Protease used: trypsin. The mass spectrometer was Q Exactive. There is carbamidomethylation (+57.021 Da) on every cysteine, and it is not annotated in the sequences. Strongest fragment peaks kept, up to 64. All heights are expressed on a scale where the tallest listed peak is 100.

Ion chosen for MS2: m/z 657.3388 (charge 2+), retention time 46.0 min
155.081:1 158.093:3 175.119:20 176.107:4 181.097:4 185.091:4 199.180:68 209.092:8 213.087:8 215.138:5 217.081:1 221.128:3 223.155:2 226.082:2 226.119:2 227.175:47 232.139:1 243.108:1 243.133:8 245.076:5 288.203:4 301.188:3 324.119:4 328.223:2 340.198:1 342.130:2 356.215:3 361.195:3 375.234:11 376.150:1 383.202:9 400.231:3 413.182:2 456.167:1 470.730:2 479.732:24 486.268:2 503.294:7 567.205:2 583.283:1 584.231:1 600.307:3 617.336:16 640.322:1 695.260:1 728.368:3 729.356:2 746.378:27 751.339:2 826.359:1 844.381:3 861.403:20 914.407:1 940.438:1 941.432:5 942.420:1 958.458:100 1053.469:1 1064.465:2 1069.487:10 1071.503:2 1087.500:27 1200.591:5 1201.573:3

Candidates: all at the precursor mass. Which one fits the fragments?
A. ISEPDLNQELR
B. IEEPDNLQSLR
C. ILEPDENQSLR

C
b and y ion matches: 3 for A, 6 for B and 13 for C.

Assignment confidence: 99%
Identified fragments:
- y1 +R, 175.119
- y2 +L, 288.203
- y3 +S, 375.234
- y4 +Q, 503.294
- y5 +N, 617.336
- y6 +E, 746.378
- y7 +D, 861.403
- y8 +P, 958.458
- y8++, 479.732
- y9 +E, 1087.500
- y10 +L, 1200.591
- b2 +IL, 227.175
- b3 +E, 356.215
- y1-NH3, 158.093
- y4-NH3, 486.268
- y5-NH3, 600.307
- y6-H2O, 728.368
- y6-NH3, 729.356
- y7-NH3, 844.381
- y8-NH3, 941.432
- y8-H2O++, 470.730
- y9-H2O, 1069.487
- a2, 199.180
- a3, 328.223
- int. PD-CO, 185.091
- int. PD, 213.087
- int. LE-CO, 215.138
- int. DE-CO, 217.081
- int. NQ, 243.108
- int. LE, 243.133
- int. DE, 245.076
- int. EPD-H2O, 324.119
- int. EPD, 342.130
- int. PDENQ, 584.231